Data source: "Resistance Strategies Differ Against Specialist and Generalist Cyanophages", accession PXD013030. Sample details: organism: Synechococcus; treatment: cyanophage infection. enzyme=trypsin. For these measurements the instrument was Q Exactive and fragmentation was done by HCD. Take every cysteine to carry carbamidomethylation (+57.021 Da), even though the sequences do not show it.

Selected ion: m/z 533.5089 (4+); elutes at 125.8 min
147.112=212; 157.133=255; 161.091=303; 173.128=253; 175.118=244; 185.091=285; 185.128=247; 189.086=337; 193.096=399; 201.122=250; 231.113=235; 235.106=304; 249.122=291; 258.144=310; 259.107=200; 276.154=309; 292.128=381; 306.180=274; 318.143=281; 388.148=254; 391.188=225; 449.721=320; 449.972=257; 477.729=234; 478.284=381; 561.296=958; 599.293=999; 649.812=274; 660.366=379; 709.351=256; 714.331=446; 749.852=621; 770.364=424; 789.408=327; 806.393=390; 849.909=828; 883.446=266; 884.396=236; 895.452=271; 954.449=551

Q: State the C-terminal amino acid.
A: Lysine, i.e. K.

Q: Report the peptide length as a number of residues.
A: Residue count: 19.

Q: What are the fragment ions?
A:
147.11: y1
157.13: int LA-CO
161.09: a2
173.13: int SL-CO
185.09: int PS
185.13: int LA
189.09: b2
201.12: int SL
231.11: int TF-H2O
249.12: int TF
258.14: y2-H2O
276.15: y2
318.14: b3-H2O
449.72: y16++++
449.97: y16++++ isotope
477.73: y8++
599.29: y10++
649.81: y11++
714.33: y12++
749.85: y13++
806.39: y14++
849.91: y15++
954.45: y8

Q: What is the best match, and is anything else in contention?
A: STFPSLAETDKPELSHDEK
How sure: high
Alternative assignments: n/a